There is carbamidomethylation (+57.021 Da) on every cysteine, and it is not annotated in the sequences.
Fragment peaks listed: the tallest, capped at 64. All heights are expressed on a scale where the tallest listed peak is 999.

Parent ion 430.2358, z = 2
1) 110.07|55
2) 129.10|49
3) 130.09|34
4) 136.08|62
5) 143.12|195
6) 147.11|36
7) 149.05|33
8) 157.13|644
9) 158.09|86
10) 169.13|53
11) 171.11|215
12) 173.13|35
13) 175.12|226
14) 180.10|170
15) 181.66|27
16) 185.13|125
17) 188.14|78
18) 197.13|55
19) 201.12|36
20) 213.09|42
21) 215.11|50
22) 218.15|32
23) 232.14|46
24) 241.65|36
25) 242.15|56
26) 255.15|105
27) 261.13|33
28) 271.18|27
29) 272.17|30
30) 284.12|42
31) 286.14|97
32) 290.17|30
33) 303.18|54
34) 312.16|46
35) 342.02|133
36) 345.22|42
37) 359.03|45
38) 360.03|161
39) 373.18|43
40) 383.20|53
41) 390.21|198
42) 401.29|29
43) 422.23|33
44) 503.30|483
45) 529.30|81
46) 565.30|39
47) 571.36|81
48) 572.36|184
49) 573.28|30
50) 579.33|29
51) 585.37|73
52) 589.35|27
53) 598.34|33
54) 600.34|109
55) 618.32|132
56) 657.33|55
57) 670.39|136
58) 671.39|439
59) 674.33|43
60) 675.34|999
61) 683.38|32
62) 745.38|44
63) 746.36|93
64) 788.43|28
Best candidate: ALGDLSAGR, 0.99
Modifications: none
Bonds covered: 8 of 8
Protein match: Probable alcohol dehydrogenase AdhA (adhA, P9WQC1)
Position in protein: 329-337
Peaks accounted for: 143.12: int LG-CO | 157.13: a2+ | 158.09: y1-NH3+ | 171.11: int LG | 173.13: int LS-CO | 175.12: y1+ | 185.13: b2+ | 201.12: int LS | 215.11: y2-NH3+ | 232.14: y2+ | 242.15: b3+ | 286.14: int LGD | 303.18: y3+ | 373.18: y4-NH3+ | 390.21: y4+ | 503.30: y5+ | 618.32: y6+ | 657.33: y7-H2O+ | 675.34: y7+ | 788.43: y8+

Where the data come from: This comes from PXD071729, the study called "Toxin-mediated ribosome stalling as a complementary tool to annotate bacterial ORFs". Taxon: Mycobacterium tuberculosis H37Rv. For digestion, trypsin was used. Data acquired on Orbitrap Eclipse.